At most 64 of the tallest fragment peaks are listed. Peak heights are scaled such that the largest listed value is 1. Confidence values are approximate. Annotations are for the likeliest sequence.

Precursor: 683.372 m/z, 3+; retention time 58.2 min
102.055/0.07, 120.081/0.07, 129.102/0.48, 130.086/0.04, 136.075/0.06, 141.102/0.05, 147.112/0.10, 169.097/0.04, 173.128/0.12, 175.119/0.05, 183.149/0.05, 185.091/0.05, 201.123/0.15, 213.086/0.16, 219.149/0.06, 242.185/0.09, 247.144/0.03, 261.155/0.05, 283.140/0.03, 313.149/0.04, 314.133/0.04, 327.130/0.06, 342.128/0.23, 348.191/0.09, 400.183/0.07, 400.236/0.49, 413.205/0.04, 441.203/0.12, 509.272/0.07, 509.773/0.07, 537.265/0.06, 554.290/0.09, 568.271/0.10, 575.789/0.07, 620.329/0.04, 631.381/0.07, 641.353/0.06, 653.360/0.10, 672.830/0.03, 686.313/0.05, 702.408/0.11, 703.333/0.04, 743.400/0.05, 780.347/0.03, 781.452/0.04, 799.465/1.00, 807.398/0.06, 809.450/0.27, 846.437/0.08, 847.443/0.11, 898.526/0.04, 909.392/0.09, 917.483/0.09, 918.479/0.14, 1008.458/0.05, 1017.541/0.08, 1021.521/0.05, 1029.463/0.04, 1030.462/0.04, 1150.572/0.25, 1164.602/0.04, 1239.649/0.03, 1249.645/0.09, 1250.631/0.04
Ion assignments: 147.112 = y_1; 631.381 = y_6; 702.408 = y_7; 799.465 = y_8; 400.236 = y_8^2+; 898.526 = y_9; 1239.649 = y_12; 620.329 = y_12^2+; 242.185 = b_2; 641.353 = b_6; 809.450 = b_8; 1021.521 = b_10; 1150.572 = b_11; 575.789 = b_11^2+; 1249.645 = b_12; 129.102 = y_1-H2O; 130.086 = y_1-NH3; 781.452 = y_8-H2O; 846.437 = y_17-H2O^2+; 141.102 = internal PA-CO; 169.097 = internal PA; 185.091 = internal PS; 213.086 = internal PD; 283.140 = internal PAN; 313.149 = internal PSQ; 342.128 = internal PDE; 400.183 = internal PSQS; 554.290 = internal PANSAL; 568.271 = internal PSQSPA; 102.055 = E immonium
Best match: KIPSQSPAPDEVPANSALVK
Probability: 0.90
Mods: none
Molecular formula: C90H150N24O30
Calculated mass: 2047.0950 Da
Intensity explained: 65%
Bond coverage: 9 of 19
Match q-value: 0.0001
Protein: Clp R domain-containing protein (AXG93_4368s1120, A0A176VZ33)
Species: Marchantia polymorpha
Neutral mass: 2047.094 Da
Residues the ladder does not order: K1-I2, P3-S6, P7-A8, P9-D10, N15-V19

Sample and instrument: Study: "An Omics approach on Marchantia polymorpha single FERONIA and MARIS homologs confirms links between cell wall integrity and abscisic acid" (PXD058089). Organism: Marchantia polymorpha. The sample: run type: fraction series; material: thallus with rhizoids; pooled conditions: Tak-1, Tak-2, Mpfer-1, Mpmri-1; extract: strong cation exchange fractionation; fraction: SCX fraction 7. Enzyme: trypsin. Acquired on Q Exactive Plus with HCD.